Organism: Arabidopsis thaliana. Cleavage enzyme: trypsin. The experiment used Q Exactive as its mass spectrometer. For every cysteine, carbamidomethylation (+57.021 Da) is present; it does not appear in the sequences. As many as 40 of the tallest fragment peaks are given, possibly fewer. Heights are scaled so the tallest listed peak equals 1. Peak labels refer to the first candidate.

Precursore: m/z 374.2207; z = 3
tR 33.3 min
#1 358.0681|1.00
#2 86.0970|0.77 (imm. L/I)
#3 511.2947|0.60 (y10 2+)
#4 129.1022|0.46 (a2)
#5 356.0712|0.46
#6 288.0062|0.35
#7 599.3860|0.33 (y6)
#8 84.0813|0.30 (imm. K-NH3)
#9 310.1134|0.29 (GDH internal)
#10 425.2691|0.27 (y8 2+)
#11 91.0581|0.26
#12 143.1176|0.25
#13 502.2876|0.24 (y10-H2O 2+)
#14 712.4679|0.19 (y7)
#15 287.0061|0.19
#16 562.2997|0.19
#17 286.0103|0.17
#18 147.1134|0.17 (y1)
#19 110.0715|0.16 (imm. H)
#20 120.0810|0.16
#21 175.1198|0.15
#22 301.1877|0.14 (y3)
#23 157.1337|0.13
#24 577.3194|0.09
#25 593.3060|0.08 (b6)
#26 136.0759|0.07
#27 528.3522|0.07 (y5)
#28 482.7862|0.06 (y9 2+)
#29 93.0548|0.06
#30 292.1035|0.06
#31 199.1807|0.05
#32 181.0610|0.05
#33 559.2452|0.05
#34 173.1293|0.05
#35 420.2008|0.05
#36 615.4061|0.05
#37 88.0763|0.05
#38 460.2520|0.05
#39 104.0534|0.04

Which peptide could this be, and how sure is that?
VGDHLAVKGPK (0.99)

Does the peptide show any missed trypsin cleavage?
It contains 1, located after K8.

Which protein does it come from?
NADH--cytochrome b5 reductase 1 (CBR1, Q9ZNT1), residues 133 to 143 (shared; other genes: 1).

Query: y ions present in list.
y1, y3, y5, y6, y7, y8, y9 and y10.

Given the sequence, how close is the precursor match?
Against the calculated m/z of 374.2206, the error is +0.2 ppm.